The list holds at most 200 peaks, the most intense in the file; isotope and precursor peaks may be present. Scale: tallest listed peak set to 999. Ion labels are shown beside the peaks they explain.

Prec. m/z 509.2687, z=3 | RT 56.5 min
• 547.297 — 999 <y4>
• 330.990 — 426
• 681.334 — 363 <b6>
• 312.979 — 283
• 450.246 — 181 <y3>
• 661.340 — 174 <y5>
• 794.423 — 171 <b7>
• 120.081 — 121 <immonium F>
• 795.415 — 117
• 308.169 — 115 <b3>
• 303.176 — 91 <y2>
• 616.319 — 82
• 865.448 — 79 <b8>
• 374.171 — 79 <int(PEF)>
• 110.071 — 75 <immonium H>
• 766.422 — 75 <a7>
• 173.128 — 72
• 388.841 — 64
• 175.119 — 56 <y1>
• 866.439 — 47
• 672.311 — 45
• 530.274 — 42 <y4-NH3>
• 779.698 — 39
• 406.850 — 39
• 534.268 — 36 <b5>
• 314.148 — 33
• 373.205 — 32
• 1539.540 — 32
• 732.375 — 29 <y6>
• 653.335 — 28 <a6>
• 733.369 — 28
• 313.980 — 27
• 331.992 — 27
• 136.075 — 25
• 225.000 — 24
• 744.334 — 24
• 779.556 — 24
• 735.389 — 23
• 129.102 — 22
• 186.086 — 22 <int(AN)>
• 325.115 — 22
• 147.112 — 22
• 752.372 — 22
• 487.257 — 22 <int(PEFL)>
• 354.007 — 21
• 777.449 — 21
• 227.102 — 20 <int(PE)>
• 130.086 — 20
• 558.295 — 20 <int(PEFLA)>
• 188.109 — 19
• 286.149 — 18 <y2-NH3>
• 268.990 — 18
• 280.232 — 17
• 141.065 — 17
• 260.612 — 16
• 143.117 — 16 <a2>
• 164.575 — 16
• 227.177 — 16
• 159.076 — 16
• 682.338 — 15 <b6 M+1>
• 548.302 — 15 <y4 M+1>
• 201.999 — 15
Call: LGHPEFLANPFQR (high)
Modifications: none; Monoisotopic mass: 1524.7837 Da; Share of listed intensity explained: 61%; Measured neutral mass: 1524.784 Da; Residues the ladder does not order: L1-H3, P4-E5

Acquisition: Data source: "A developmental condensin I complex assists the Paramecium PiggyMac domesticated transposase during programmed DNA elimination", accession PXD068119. The material is from Paramecium tetraurelia. Proteolytic enzyme: trypsin. The mass spectrometer was timsTOF Pro 2.